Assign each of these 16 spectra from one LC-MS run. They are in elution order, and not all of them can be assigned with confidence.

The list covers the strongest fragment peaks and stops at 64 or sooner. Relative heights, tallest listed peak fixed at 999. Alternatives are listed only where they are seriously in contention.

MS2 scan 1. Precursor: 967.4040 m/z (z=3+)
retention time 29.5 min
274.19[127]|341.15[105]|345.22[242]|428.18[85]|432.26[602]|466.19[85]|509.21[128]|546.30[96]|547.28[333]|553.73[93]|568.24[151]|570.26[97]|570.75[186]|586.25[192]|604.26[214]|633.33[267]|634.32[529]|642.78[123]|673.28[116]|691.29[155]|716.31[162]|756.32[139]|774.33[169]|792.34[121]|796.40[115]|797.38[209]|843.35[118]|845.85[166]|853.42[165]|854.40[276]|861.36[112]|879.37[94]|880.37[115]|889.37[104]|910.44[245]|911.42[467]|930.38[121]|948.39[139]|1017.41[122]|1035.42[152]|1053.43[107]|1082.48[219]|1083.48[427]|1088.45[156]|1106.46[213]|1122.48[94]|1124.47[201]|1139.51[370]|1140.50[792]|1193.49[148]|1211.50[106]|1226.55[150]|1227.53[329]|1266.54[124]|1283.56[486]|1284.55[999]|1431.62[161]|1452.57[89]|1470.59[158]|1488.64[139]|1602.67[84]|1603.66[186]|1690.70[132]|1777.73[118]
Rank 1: SPSSSSASTSSSASSNGFGSGN(deam)GGGYSN(deam)SAVR
Probability correct: 85%
PTMs: deamidation on N22 and deamidation on N28
Protein's organism: Synechocystis sp.
Peak labels:
274.19 → y2
341.15 → b4-H2O
345.22 → y3
428.18 → b5-H2O
432.26 → y4
547.28 → y5
570.75 → y12++
586.25 → b7-H2O
604.26 → b7
634.32 → y6
642.78 → y14++
673.28 → b8-H2O
691.29 → b8
716.31 → y15++
774.33 → b9-H2O
792.34 → b9
797.38 → y7
854.40 → y8
861.36 → b10-H2O
879.37 → b10
880.37 → y19-NH3++
911.42 → y9
948.39 → b11-H2O
1035.42 → b12-H2O
1053.43 → b12
1083.48 → y11
1106.46 → b13-H2O
1122.48 → y12-H2O
1124.47 → b13
1140.50 → y12
1193.49 → b14-H2O
1211.50 → b14
1227.53 → y13
1266.54 → y14-H2O
1284.55 → y14
1431.62 → y15
1452.57 → b17-NH3
1488.64 → y16
1602.67 → y17

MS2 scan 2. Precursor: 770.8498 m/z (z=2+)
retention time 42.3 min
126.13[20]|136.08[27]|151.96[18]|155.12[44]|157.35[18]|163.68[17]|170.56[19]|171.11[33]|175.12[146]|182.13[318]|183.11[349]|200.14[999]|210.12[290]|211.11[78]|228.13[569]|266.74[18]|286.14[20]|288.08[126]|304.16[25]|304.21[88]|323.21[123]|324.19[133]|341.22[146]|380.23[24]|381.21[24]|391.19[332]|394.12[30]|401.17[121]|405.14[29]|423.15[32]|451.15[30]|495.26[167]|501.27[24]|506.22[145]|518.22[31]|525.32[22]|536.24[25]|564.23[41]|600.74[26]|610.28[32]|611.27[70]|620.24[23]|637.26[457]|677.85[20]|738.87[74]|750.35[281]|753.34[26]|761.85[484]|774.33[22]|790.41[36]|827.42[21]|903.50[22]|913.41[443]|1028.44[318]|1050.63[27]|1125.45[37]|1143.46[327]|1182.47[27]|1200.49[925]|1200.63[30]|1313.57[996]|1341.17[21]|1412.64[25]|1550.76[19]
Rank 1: QVLGN(deam)DYIMDSER
Probability correct: 99%
PTMs: deamidation on N5
Protein's organism: Synechocystis sp.
Peak labels:
136.08 → imm. Y
171.11 → int LG
175.12 → y1
200.14 → a2
210.12 → b2-H2O
211.11 → b2-NH3
228.13 → b2
286.14 → int LGN(deam)
288.08 → int GN(deam)D
304.16 → y2
323.21 → b3-H2O
324.19 → b3-NH3
341.22 → b3
380.23 → b4-H2O
381.21 → b4-NH3
391.19 → y3
394.12 → int N(deam)DY
401.17 → int LGN(deam)D
451.15 → int GN(deam)DY
495.26 → b5-H2O
506.22 → y4
610.28 → b6-H2O
611.27 → b6-NH3
620.24 → y5-NH3
637.26 → y5
750.35 → y6
761.85 → precursor-H2O++
774.33 → b7-NH3
913.41 → y7
1028.44 → y8
1125.45 → y9-H2O
1143.46 → y9
1182.47 → y10-H2O
1200.49 → y10
1313.57 → y11
1412.64 → y12

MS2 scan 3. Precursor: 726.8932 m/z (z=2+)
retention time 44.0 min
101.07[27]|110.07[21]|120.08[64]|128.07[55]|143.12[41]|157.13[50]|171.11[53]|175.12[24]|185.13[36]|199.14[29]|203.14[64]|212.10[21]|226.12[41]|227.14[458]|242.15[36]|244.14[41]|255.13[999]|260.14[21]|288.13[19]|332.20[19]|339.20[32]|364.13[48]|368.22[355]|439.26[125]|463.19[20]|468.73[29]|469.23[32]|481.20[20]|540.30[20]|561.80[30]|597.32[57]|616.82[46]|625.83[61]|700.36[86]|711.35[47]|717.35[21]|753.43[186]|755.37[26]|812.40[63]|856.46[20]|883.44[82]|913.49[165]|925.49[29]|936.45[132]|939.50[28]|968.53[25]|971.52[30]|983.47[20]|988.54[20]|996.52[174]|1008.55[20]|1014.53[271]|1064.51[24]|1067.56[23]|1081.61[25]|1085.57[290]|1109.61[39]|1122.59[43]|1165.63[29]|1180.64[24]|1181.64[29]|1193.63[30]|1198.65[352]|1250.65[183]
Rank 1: (+26)-VELATGRPGTNAGLA
Probability correct: 85%
PTMs: an acetaldehyde adduct on the N-terminus
Protein's organism: Synechocystis sp.
Peak labels:
143.12 → int GL-CO
171.11 → int GL
185.13 → y2-H2O
203.14 → y2
227.14 → a2
242.15 → y3-H2O
255.13 → b2
368.22 → b3
439.26 → b4
540.30 → b5
561.80 → b11++
616.82 → b13-H2O++
625.83 → b13++
700.36 → y8
753.43 → b7
856.46 → y9
913.49 → y10
996.52 → y11-H2O
1008.55 → b10
1014.53 → y11
1067.56 → y12-H2O
1085.57 → y12
1122.59 → b11
1165.63 → a12
1180.64 → y13-H2O
1181.64 → y13-H2O iso1
1193.63 → b12
1198.65 → y13
1250.65 → b13

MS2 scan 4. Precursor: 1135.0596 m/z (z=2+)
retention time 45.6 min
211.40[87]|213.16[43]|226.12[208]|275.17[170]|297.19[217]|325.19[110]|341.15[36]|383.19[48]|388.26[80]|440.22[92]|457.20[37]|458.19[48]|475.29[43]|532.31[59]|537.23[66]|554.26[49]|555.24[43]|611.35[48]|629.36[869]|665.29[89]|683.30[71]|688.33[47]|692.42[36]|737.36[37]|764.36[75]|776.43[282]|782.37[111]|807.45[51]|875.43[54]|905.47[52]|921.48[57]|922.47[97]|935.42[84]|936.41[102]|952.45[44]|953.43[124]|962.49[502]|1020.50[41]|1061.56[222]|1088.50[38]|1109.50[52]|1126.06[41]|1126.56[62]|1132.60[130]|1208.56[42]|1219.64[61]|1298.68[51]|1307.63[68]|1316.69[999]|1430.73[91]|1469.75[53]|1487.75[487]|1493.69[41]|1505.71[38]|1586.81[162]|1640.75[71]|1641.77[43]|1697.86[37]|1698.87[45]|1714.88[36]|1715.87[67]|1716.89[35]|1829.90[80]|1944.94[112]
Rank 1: GPAVN(deam)N(deam)QVGNPSAVGEFPGSLGAK
Probability correct: 70%
Other candidates: GPAVN(deam)NQ(deam)VGNPSAVGEFPGSLGAK (25%)
The peaks do not settle the modification site.
Protein's organism: Synechocystis sp.
Peak labels for the first candidate:
226.12 → b3
275.17 → y3
297.19 → a4
325.19 → b4
383.19 → int PAVN(deam)
388.26 → y4
440.22 → b5
458.19 → int VN(deam)N(deam)Q
475.29 → y5
532.31 → y6
537.23 → b6-H2O
555.24 → b6
611.35 → y7-H2O
629.36 → y7
665.29 → b7-H2O
683.30 → b7
764.36 → b8-H2O
776.43 → y8
782.37 → b8
905.47 → y9
935.42 → b10-H2O
936.41 → b10-NH3
953.43 → b10
962.49 → y10
1061.56 → y11
1126.06 → precursor-H2O++
1126.56 → precursor-H2O++ iso1
1132.60 → y12
1208.56 → b13
1219.64 → y13
1298.68 → y14-H2O
1307.63 → b14
1316.69 → y14
1430.73 → y15
1469.75 → y16-H2O
1487.75 → y16
1493.69 → b16
1586.81 → y17
1640.75 → b17
1697.86 → y18-NH3
1698.87 → y18-NH3 iso1
1714.88 → y18
1829.90 → y19
1944.94 → y20

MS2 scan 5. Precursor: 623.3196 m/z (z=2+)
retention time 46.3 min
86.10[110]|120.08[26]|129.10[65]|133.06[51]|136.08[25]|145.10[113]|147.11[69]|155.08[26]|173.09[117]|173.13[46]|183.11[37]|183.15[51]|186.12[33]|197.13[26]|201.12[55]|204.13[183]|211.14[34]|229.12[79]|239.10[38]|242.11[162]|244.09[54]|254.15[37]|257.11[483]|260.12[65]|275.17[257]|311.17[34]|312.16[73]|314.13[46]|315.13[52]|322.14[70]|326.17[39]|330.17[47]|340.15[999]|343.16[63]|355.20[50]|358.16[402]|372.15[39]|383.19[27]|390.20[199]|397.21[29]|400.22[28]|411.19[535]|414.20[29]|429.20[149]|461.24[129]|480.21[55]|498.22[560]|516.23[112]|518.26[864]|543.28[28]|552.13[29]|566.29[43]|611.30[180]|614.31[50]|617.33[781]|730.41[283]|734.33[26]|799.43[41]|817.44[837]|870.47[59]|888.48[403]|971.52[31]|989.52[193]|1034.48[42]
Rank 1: (fo)-EVTASLVGADAGK
Probability correct: 90%
PTMs: formylation on the N-terminus
Protein's organism: Synechocystis sp.
Peak labels:
86.10 → imm. L/I
129.10 → y1-H2O
145.10 → int TA-CO
147.11 → y1
155.08 → int TA-H2O
173.09 → int TA
173.13 → int VT-CO
183.11 → int VT-H2O
186.12 → y2-H2O
201.12 → int VT
204.13 → y2
229.12 → a2
239.10 → b2-H2O
242.11 → int TAS-H2O
244.09 → int GAD
257.11 → b2
260.12 → int TAS
275.17 → y3
315.13 → int GADA
330.17 → a3
340.15 → b3-H2O
343.16 → int VGAD
358.16 → b3
390.20 → y4
400.22 → y9-H2O++
411.19 → b4-H2O
429.20 → b4
461.24 → y5
498.22 → b5-H2O
516.23 → b5
518.26 → y6
611.30 → b6-H2O
614.31 → precursor-H2O++
617.33 → y7
730.41 → y8
799.43 → y9-H2O
817.44 → y9
870.47 → y10-H2O
888.48 → y10
971.52 → y11-H2O
989.52 → y11

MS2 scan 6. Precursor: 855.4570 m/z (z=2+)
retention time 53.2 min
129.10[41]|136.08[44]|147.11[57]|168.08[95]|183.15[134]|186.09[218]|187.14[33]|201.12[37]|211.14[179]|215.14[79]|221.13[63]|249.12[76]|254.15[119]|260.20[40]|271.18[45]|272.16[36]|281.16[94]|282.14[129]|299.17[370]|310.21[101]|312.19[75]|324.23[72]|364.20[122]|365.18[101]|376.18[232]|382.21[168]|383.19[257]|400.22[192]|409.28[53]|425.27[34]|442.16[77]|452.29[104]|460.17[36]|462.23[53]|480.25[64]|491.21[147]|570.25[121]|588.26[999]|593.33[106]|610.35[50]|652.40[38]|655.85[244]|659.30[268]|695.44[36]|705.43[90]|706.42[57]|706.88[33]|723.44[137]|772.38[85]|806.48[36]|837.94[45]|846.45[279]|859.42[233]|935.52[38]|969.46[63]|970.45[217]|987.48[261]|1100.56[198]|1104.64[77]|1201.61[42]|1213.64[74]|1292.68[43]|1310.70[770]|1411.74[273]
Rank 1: QGITPLIQSLAPN(deam)GGDK
Probability correct: 99%
PTMs: deamidation on N13
Protein's organism: Synechocystis sp.
Peak labels:
129.10 → y1-H2O
147.11 → y1
168.08 → b2-H2O
183.15 → int PL-CO
186.09 → b2
187.14 → int IT-CO
201.12 → int SL
211.14 → int PL
215.14 → int IT
254.15 → int GIT-H2O
271.18 → a3
272.16 → int GIT
281.16 → b3-H2O
282.14 → b3-NH3
299.17 → b3
312.19 → int ITP
324.23 → int PLI
376.18 → y4
382.21 → b4-H2O
383.19 → b4-NH3
400.22 → b4
425.27 → int ITPL
442.16 → int PN(deam)GGD
452.29 → int PLIQ
480.25 → b5-NH3
491.21 → y5
570.25 → y6-H2O
588.26 → y6
593.33 → b6-NH3
610.35 → b6
652.40 → int PLIQSL
655.85 → y13++
659.30 → y7
695.44 → a7
705.43 → b7-H2O
706.42 → b7-NH3
723.44 → b7
772.38 → y8
846.45 → precursor-H2O++
859.42 → y9
969.46 → y10-H2O
970.45 → y10-NH3
987.48 → y10
1100.56 → y11
1104.64 → b11-H2O
1213.64 → y12
1292.68 → y13-H2O
1310.70 → y13
1411.74 → y14

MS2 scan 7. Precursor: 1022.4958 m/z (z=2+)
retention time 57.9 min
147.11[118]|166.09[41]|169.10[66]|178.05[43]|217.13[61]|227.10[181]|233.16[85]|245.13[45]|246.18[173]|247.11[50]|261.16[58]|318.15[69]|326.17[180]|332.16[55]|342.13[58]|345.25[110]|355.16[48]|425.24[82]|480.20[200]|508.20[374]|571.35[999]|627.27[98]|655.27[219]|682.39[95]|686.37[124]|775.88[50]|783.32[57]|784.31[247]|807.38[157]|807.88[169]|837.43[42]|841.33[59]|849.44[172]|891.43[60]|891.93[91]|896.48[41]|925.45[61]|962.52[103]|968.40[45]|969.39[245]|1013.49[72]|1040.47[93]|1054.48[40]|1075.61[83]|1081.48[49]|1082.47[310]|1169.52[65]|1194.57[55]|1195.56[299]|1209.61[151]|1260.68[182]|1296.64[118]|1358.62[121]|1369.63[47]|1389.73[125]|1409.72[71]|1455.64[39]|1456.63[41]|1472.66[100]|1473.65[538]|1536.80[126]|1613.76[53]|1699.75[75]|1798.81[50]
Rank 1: MPEQFLSPGTAPYYVWR with an M+2 precursor
Probability correct: 60%
Peak labels:
1209.61 → y10
1296.64 → y11
1409.72 → y12

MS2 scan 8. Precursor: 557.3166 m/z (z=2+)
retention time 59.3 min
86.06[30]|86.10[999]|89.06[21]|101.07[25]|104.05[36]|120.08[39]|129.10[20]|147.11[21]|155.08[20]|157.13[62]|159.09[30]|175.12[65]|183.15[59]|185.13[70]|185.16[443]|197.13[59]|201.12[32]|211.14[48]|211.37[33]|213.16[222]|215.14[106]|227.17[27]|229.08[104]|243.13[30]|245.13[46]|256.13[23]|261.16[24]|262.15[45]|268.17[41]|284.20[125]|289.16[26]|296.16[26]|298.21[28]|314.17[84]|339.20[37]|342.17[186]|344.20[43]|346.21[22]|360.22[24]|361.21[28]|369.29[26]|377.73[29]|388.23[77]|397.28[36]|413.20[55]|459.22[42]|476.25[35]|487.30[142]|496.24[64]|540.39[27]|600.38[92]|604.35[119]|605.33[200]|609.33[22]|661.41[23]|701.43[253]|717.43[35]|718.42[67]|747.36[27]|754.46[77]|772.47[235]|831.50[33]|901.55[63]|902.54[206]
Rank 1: (fo)-EALATLVVNR
Probability correct: 90%
PTMs: formylation on the N-terminus
Protein's organism: Synechocystis sp.
Peak labels:
86.10 → imm. L/I
157.13 → int AL-CO
175.12 → y1
185.13 → int AL
185.16 → int LV-CO
197.13 → int TL-H2O
213.16 → int LV
215.14 → int TL
229.08 → b2
289.16 → y2
314.17 → a3
342.17 → b3
377.73 → y7-H2O++
388.23 → y3
413.20 → b4
487.30 → y4
496.24 → b5-H2O
600.38 → y5
609.33 → b6-H2O
701.43 → y6
754.46 → y7-H2O
772.47 → y7

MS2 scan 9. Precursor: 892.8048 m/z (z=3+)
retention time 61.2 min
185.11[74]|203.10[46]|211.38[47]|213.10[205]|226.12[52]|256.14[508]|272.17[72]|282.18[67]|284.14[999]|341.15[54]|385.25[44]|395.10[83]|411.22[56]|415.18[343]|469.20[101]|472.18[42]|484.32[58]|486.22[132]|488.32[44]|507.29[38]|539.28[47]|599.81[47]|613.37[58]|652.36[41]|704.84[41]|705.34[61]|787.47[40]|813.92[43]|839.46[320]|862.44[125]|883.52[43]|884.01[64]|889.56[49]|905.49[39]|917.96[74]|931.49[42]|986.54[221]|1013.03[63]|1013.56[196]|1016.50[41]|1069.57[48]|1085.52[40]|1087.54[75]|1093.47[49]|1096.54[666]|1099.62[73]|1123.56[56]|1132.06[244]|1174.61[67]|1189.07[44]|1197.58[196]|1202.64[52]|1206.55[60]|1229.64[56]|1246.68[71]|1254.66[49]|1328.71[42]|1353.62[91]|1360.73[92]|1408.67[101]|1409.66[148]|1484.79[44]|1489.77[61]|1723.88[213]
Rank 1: (+26)-AAIEQIFQQHGVVTDPEAIDTLVR
Probability correct: 35%
Peak labels:
282.18 → b3
411.22 → b4
488.32 → y4
507.29 → y9++
539.28 → b5
652.36 → b6
787.47 → y7
1013.03 → y18++
1013.56 → y9
1069.57 → y19++
1174.61 → b10-H2O
1229.64 → y11
1254.66 → y22++
1328.71 → y12
1484.79 → y14

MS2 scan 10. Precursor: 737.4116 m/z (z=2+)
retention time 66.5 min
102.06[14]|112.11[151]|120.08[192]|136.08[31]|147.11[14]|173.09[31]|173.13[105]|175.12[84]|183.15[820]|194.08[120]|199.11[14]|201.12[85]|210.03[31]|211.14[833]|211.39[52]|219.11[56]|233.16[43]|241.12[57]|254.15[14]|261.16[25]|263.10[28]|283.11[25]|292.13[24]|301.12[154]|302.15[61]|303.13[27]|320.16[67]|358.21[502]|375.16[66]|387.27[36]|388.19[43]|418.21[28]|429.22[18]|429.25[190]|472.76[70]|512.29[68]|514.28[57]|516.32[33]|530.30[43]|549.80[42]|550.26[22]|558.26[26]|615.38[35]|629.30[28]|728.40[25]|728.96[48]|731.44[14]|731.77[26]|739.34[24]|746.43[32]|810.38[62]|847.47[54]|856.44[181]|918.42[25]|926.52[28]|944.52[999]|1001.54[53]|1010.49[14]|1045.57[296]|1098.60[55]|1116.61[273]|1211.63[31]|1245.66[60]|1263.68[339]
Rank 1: (+26)-ALFATPTMVEVLR
Probability correct: 85%
PTMs: an acetaldehyde adduct on the N-terminus
Protein's organism: Synechocystis sp.
Peak labels:
102.06 → imm. E
120.08 → imm. F
173.09 → int AT
175.12 → y1
183.15 → a2
199.11 → int TP
211.14 → b2
219.11 → int FA
233.16 → int LF-CO
261.16 → int LF
302.15 → int FAT-H2O
320.16 → int FAT
358.21 → b3
387.27 → y3
429.22 → int PTMV
429.25 → b4
472.76 → y8++
512.29 → b5-H2O
514.28 → y9-H2O++
516.32 → y4
530.30 → b5
549.80 → y10-H2O++
558.26 → int PTMVE
615.38 → y5
728.40 → b7
746.43 → y6
847.47 → y7
926.52 → y8-H2O
944.52 → y8
1045.57 → y9
1098.60 → y10-H2O
1116.61 → y10
1245.66 → y11-H2O
1263.68 → y11

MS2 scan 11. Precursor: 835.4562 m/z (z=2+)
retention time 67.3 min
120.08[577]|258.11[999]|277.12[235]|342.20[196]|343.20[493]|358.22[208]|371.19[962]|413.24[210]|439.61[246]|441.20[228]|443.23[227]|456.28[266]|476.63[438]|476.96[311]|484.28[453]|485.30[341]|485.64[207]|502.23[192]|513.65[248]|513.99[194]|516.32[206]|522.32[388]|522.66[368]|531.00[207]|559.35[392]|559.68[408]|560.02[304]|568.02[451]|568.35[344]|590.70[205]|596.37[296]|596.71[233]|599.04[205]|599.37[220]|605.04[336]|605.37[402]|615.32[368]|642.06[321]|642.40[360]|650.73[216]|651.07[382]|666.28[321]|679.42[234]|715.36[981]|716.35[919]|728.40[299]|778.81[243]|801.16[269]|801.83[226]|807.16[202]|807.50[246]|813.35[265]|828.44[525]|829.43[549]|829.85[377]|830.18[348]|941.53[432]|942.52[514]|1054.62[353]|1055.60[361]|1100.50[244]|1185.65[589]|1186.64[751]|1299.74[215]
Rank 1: AADLIMILLPDEVQ(deam)K
Probability correct: 90%
PTMs: deamidation on Q14
Protein's organism: Synechocystis sp.
Peak labels:
258.11 → b3
342.20 → int DLI
343.20 → a4
358.22 → int LIM
371.19 → b4
413.24 → int ADLI
441.20 → int PDEV
456.28 → a5
484.28 → b5
615.32 → b6
716.35 → y6
728.40 → b7
829.43 → y7
942.52 → y8
1055.60 → y9
1186.64 → y10
1299.74 → y11

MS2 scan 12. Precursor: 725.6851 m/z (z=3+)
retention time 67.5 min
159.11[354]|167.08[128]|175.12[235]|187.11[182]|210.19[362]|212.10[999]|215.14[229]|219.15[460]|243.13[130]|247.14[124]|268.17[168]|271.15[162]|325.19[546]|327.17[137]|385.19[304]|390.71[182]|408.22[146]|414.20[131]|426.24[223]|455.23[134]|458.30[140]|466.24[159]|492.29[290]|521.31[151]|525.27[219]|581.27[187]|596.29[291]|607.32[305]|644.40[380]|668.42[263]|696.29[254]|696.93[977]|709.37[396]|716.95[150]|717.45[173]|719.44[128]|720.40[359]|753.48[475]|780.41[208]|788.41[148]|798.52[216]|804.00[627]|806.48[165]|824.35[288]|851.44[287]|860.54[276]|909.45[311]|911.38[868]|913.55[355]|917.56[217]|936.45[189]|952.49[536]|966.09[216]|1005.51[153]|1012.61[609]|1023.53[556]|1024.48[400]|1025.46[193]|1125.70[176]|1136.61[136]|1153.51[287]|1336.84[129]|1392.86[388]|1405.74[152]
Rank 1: (+26)-MLNPNLAEIELSQDDYQR
Probability correct: 65%
Peak labels:
175.12 → y1
271.15 → b2
325.19 → int LNP
385.19 → b3
466.24 → y3
525.27 → int PNLAE
581.27 → y4
596.29 → b5
696.29 → y5
709.37 → b6
780.41 → b7
824.35 → y6
909.45 → b8
911.38 → y7
1005.51 → b9-NH3
1024.48 → y8
1153.51 → y9

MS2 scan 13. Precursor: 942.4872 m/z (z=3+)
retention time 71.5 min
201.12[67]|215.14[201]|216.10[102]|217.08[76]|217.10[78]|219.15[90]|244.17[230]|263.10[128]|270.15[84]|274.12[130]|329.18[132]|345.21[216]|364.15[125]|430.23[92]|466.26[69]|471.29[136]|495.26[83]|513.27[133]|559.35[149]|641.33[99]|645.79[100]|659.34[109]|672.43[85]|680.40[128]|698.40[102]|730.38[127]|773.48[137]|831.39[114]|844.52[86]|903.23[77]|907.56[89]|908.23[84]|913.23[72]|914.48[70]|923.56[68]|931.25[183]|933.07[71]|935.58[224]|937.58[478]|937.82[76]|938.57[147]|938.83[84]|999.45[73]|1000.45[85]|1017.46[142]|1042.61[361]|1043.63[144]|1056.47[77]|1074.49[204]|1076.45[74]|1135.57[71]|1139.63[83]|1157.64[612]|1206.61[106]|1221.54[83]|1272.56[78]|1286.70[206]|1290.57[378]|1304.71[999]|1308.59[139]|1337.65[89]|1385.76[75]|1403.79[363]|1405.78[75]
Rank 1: TINTTQGDWGFSIVFDTPATLTLTPK with an M+1 precursor
Probability correct: 99%
PTMs: none
Protein's organism: Synechocystis sp.
Peak labels:
201.12 → int SI
215.14 → b2
216.10 → int NT
217.08 → int DT
244.17 → y2
263.10 → int FD
270.15 → int TPA
329.18 → b3
345.21 → y3
364.15 → int FDT
430.23 → b4
471.29 → y9++
513.27 → b5-H2O
559.35 → y5
641.33 → b6-H2O
659.34 → b6
672.43 → y6
773.48 → y7
831.39 → b8
844.52 → y8
923.56 → y9-H2O
999.45 → b9-H2O
1000.45 → b9-NH3
1017.46 → b9
1042.61 → y10
1056.47 → b10-H2O
1074.49 → b10
1139.63 → y11-H2O
1157.64 → y11
1286.70 → y12-H2O
1290.57 → b12-H2O
1304.71 → y12
1308.59 → b12
1385.76 → y13-H2O

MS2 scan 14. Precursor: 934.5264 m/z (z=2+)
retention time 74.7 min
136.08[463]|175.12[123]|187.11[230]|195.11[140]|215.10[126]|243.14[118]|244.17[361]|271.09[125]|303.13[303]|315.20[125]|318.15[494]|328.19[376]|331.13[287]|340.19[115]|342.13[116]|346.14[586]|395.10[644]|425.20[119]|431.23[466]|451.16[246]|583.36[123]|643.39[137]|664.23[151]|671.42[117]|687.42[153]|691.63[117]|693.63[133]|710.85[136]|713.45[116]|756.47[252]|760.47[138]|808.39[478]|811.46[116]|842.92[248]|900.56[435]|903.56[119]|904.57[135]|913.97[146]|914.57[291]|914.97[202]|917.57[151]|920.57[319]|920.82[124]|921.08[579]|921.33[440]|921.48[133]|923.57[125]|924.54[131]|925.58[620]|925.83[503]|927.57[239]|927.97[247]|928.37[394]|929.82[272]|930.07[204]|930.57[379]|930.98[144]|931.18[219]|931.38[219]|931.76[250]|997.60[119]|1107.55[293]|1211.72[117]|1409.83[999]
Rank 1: MN(deam)VIPTTIADVLILEPK
Probability correct: 40%
Peak labels:
244.17 → y2
318.15 → a3
346.14 → b3
997.60 → y9
1211.72 → y11
1409.83 → y13

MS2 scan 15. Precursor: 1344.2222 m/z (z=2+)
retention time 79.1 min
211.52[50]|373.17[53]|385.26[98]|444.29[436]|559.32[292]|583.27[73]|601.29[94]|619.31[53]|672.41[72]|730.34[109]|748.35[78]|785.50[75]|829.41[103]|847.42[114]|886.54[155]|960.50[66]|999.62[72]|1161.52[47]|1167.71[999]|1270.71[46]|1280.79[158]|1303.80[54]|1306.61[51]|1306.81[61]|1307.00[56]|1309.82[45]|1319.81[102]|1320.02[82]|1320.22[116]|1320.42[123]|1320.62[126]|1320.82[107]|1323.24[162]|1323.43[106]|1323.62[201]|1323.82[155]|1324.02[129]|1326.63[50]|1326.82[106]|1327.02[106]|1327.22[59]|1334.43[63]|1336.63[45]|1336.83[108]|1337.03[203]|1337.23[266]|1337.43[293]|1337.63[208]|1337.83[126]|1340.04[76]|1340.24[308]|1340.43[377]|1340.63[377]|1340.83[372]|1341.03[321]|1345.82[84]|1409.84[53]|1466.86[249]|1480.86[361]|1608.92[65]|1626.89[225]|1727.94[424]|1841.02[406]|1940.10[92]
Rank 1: EVSLGDFVLTC(cam)GEIPALTLIN(deam)GVIR
Probability correct: 99%
PTMs: carbamidomethylation on C11 and deamidation on N21
Protein's organism: Synechocystis sp.
Peak labels:
373.17 → int SLGD
444.29 → y4
559.32 → y5
583.27 → b6-H2O
672.41 → y6
730.34 → b7-H2O
748.35 → b7
785.50 → y7
829.41 → b8-H2O
847.42 → b8
886.54 → y8
960.50 → b9
999.62 → y9
1167.71 → y11
1280.79 → y12
1409.84 → y13
1466.86 → y14
1626.89 → y15
1727.94 → y16
1841.02 → y17
1940.10 → y18

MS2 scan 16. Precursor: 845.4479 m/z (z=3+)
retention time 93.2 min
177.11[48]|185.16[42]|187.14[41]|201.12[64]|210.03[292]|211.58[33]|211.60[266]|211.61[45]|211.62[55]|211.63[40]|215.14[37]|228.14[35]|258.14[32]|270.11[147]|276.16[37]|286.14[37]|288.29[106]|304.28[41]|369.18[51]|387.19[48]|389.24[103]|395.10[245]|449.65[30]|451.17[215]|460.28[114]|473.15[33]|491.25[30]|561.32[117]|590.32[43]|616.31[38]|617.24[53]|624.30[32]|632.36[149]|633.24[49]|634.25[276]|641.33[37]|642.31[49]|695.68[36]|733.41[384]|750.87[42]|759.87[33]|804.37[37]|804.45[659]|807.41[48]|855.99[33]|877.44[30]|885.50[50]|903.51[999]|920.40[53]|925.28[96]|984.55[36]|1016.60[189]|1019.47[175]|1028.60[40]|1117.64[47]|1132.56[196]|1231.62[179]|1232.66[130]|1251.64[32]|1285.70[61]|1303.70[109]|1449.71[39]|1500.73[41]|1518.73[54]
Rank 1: ADNLN(deam)IYDVLVADTIVATATALEK
Probability correct: 65%
Other candidates: ADN(deam)LNIYDVLVADTIVATATALEK (30%)
The peaks do not settle the modification site.
Protein's organism: Synechocystis sp.
Peak labels for the first candidate:
187.14 → int TI-CO
215.14 → int TI
228.14 → int NL
258.14 → y2-H2O
276.16 → y2
286.14 → int VAD
387.19 → int VADT
389.24 → y3
460.28 → y4
491.25 → int IYDV
561.32 → y5
624.30 → b6-H2O
632.36 → y6
642.31 → b6
733.41 → y7
804.45 → y8
885.50 → y9-H2O
903.51 → y9
920.40 → b8
1016.60 → y10
1019.47 → b9
1117.64 → y11
1132.56 → b10
1231.62 → b11
1285.70 → y13-H2O
1303.70 → y13
1500.73 → b14-H2O
1518.73 → b14

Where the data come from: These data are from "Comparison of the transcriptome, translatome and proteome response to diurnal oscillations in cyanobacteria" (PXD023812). Organism(s): Synechocystis sp. PCC 6803 substr. GT-I. Recorded for this sample: strain: PCC 6803 substrain GT-I; material: cells; medium: BG-11; setting: turbidostat photobioreactor, artificial day-night light regime, 7% CO2. Digested with trypsin. The measurements used Q Exactive HF as the mass spectrometer and HCD for fragmentation.